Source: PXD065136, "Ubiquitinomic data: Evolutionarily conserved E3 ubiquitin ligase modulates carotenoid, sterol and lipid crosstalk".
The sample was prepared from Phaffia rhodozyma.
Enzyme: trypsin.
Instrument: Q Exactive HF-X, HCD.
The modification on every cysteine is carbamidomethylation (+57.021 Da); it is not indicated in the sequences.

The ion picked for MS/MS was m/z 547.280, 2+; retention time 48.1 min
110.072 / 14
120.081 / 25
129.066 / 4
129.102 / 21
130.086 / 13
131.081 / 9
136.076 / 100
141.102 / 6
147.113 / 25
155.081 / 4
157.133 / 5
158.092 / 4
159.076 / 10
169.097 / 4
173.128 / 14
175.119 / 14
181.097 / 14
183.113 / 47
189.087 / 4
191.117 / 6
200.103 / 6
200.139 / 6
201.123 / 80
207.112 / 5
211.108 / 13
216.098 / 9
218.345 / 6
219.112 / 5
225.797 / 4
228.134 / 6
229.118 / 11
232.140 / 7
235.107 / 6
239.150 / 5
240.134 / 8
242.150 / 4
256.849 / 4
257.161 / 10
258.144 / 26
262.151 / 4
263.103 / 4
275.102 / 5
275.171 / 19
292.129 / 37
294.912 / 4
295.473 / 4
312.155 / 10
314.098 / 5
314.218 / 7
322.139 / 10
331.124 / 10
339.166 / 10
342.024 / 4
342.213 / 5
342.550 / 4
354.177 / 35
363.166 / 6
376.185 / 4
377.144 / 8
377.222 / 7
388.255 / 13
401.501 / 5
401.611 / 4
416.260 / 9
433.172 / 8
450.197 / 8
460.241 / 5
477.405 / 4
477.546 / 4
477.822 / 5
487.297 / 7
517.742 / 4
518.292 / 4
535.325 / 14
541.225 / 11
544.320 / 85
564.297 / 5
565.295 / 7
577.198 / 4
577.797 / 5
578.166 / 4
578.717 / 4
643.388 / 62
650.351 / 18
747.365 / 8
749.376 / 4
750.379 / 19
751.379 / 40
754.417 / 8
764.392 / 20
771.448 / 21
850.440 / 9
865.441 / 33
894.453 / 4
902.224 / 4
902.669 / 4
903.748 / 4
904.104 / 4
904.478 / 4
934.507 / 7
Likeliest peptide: EVTNDFLQK
Confidence: 99%
PTMs: none
Elemental formula: C48H76N12O17
Protein's organism: Phaffia rhodozyma
Order not fixed by the main ion series: E1-V2
Fragment matches: 201.123 = a2, 865.441 = y7, 258.144 = y2-17, 120.081 = F immonium, 147.113 = y1, 129.102 = y1-18, 764.392 = y6, 275.171 = y2, 650.351 = y5, 535.325 = y4, 211.108 = b2-18, 388.255 = y3, 130.086 = y1-17, 229.118 = b2, 541.225 = b5-18, 331.124 = int TND, 257.161 = y2-18, 312.155 = b3-18, 377.144 = int NDF, 747.365 = y6-17, 376.185 = int DFL, 518.292 = y4-17